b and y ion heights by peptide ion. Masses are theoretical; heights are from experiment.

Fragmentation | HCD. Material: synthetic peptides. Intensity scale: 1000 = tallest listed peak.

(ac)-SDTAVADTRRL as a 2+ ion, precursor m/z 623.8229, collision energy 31
245.077, 20 <b2>; 288.203, 60 <y2>; 330.693, 30 <y5^2+>; 346.124, 220 <b3>;
366.212, 50 <y6^2+>; 415.746, 60 <y7^2+>; 417.162, 310 <b4>; 451.264, 60 <y8^2+>;
501.788, 1000 <y9^2+>; 516.230, 100 <b5>; 545.352, 130 <y4>; 558.276, 170 <b10^2+>;
559.302, 60 <y10^2+>; 587.267, 20 <b6>; 660.379, 20 <y5>; 731.416, 30 <y6>;
830.484, 20 <y7>; 901.521, 10 <y8>; 959.443, 20 <b9>

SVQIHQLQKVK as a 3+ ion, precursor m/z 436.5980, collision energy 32
147.113, 692 <y1>; 187.108, 673 <b2>; 246.181, 404 <y2>; 315.166, 115 <b3>;
374.276, 231 <y3>; 440.772, 1000 <y7^2+>; 467.759, 19 <b8^2+>; 497.314, 442 <y8^2+>;
502.335, 212 <y4>; 561.343, 500 <y9^2+>; 565.309, 38 <b5>; 610.877, 154 <y10^2+>;
615.419, 442 <y5>; 743.477, 539 <y6>; 880.536, 673 <y7>; 993.620, 38 <y8>

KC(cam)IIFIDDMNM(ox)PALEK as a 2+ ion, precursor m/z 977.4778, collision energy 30
147.113, 174 <y1>; 276.155, 130 <y2>; 289.133, 522 <b2>; 389.239, 348 <y3>;
402.217, 522 <b3>; 460.277, 87 <y4>; 515.301, 609 <b4>; 557.329, 1000 <y5>;
662.369, 609 <b5>; 699.317, 217 <b11^2+>; 704.365, 130 <y6>; 775.453, 478 <b6>;
818.408, 87 <y7>; 890.480, 217 <b7>; 949.448, 609 <y8>; 1005.507, 87 <b8>;
1064.475, 217 <y9>; 1179.502, 652 <y10>; 1292.586, 565 <y11>; 1439.655, 565 <y12>;
1552.739, 130 <y13>; 1565.716, 87 <b13>

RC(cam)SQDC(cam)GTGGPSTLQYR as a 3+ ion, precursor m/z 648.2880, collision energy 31
175.119, 180 <y1>; 324.132, 50 <b5^2+>; 338.182, 130 <y2>; 404.171, 40 <b3>;
432.658, 60 <b7^2+>; 432.732, 610 <y7^2+>; 461.243, 130 <y8^2+>; 466.241, 230 <y3>;
483.182, 70 <b8^2+>; 532.230, 260 <b4>; 540.203, 40 <b10^2+>; 579.325, 240 <y4>;
647.257, 460 <b5>; 648.804, 1000 <y12^2+>; 680.373, 360 <y5>; 767.405, 330 <y6>;
807.287, 180 <b6>; 864.309, 140 <b7>; 864.457, 700 <y7>; 921.479, 360 <y8>;
965.356, 160 <b8>; 978.500, 470 <y9>; 1022.378, 180 <b9>; 1136.569, 50 <y11>

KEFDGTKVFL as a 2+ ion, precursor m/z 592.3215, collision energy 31
132.102, 73 <y1>; 258.145, 132 <b2>; 279.170, 1000 <y2>; 403.706, 29 <b7^2+>;
405.213, 118 <b3>; 453.240, 250 <b8^2+>; 506.334, 88 <y4>; 520.240, 265 <b4>;
526.774, 250 <b9^2+>; 577.262, 44 <b5>; 607.381, 29 <y5>; 664.403, 118 <y6>;
678.309, 353 <b6>; 779.430, 118 <y7>; 806.404, 559 <b7>; 905.473, 485 <b8>;
926.498, 309 <y8>; 1052.541, 59 <b9>; 1055.541, 162 <y9>

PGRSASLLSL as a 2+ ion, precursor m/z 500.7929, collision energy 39
132.102, 390 <y1>; 219.134, 610 <y2>; 235.130, 20 <b5^2+>; 278.646, 100 <b6^2+>;
311.183, 70 <b3>; 335.188, 70 <b7^2+>; 398.215, 30 <b4>; 435.246, 10 <b9^2+>;
469.252, 40 <b5>; 556.284, 390 <b6>; 669.368, 1000 <b7>; 782.452, 250 <b8>;
869.484, 40 <b9>

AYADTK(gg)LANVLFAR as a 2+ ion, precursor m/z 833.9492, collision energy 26
175.119, 190 <y1>; 235.108, 290 <b2>; 246.156, 170 <y2>; 393.224, 240 <y3>;
506.309, 340 <y4>; 623.867, 420 <y10^2+>; 681.380, 490 <y11^2+>; 716.899, 510 <y12^2+>;
719.420, 440 <y6>; 764.357, 240 <b6>; 790.457, 890 <y7>; 877.441, 250 <b7>;
903.541, 1000 <y8>; 948.479, 270 <b8>; 1062.521, 160 <b9>; 1145.679, 380 <y9>;
1274.674, 160 <b11>; 1361.754, 190 <y11>

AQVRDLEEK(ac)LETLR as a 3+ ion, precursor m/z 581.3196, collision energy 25
175.119, 80 <y1>; 200.103, 180 <b2>; 288.203, 70 <y2>; 299.171, 20 <b3>;
316.192, 90 <y5^2+>; 342.195, 20 <b6^2+>; 389.251, 300 <y3>; 401.245, 190 <y6^2+>;
406.717, 80 <b7^2+>; 455.272, 30 <b4>; 465.766, 100 <y7^2+>; 471.238, 50 <b8^2+>;
518.293, 1000 <y4>; 530.288, 20 <y8^2+>; 556.291, 610 <b9^2+>; 570.299, 40 <b5>;
612.833, 110 <b10^2+>; 631.377, 990 <y5>; 677.354, 40 <b11^2+>; 683.383, 140 <b6>;
722.394, 140 <y11^2+>; 727.878, 20 <b12^2+>; 771.928, 550 <y12^2+>; 801.483, 240 <y6>;
812.426, 330 <b7>; 835.957, 30 <y13^2+>; 930.525, 160 <y7>; 941.469, 210 <b8>;
1059.568, 30 <y8>; 1111.574, 220 <b9>; 1224.658, 10 <b10>

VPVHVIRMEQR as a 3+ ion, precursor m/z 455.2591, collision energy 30
175.119, 100 <y1>; 197.128, 140 <b2>; 303.178, 160 <y2>; 416.727, 70 <y6^2+>;
433.256, 20 <b4>; 466.261, 230 <y7^2+>; 534.790, 1000 <y8^2+>; 563.261, 20 <y4>;
584.324, 600 <y9^2+>; 632.851, 780 <y10^2+>